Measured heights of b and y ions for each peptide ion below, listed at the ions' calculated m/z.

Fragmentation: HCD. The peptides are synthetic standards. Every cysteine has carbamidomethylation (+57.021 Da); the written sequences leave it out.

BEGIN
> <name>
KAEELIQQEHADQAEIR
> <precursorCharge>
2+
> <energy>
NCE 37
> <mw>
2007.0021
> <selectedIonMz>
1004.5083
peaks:
[175.119, 33%][y(1)] [200.139, 11%][b(2)] [288.203, 57%][y(2)] [329.182, 13%][b(3)] [417.246, 9%][y(3)] [458.225, 16%][b(4)] [488.283, 14%][y(4)] [571.309, 34%][b(5)]
[616.341, 100%][y(5)] [684.393, 14%][b(6)] [731.368, 23%][y(6)] [802.405, 36%][y(7)] [812.451, 6%][b(7)] [939.464, 64%][y(8)] [940.461, 34%][y(16) 2+] [1068.507, 38%][y(9)]
[1196.565, 37%][y(10)] [1324.624, 51%][y(11)] [1392.675, 7%][b(12)] [1437.708, 36%][y(12)] [1550.792, 10%][y(13)]
END

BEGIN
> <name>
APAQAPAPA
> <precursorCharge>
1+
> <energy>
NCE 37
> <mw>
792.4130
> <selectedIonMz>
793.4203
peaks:
[169.097, 31%][b(2)] [187.108, 100%][y(2)] [240.134, 18%][b(3)] [258.145, 8%][y(3)] [355.198, 11%][y(4)] [368.193, 60%][b(4)] [426.235, 4%][y(5)] [439.230, 18%][b(5)]
[536.283, 7%][b(6)] [607.320, 3%][b(7)]
END

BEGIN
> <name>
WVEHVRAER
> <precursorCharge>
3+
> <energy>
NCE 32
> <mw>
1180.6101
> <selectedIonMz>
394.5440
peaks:
[175.119, 42%][y(1)] [266.154, 5%][y(4) 2+] [286.155, 3%][b(2)] [304.162, 4%][y(2)] [315.688, 13%][y(5) 2+] [375.199, 13%][y(3)] [384.217, 56%][y(6) 2+] [439.735, 24%][b(7) 2+]
[448.738, 84%][y(7) 2+] [498.273, 100%][y(8) 2+] [531.300, 3%][y(4)] [630.368, 2%][y(5)] [767.427, 1%][y(6)]
END

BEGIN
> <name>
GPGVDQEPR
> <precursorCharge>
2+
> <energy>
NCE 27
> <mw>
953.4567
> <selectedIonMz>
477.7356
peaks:
[155.081, 23%][b(2)] [175.119, 2%][y(1)] [212.103, 20%][b(3)] [272.172, 38%][y(2)] [311.171, 19%][b(4)] [401.214, 9%][y(3)] [426.198, 8%][b(5)] [449.225, 44%][y(8) 2+]
[529.273, 28%][y(4)] [644.300, 100%][y(5)] [683.299, 6%][b(7)] [743.368, 15%][y(6)] [800.390, 64%][y(7)]
END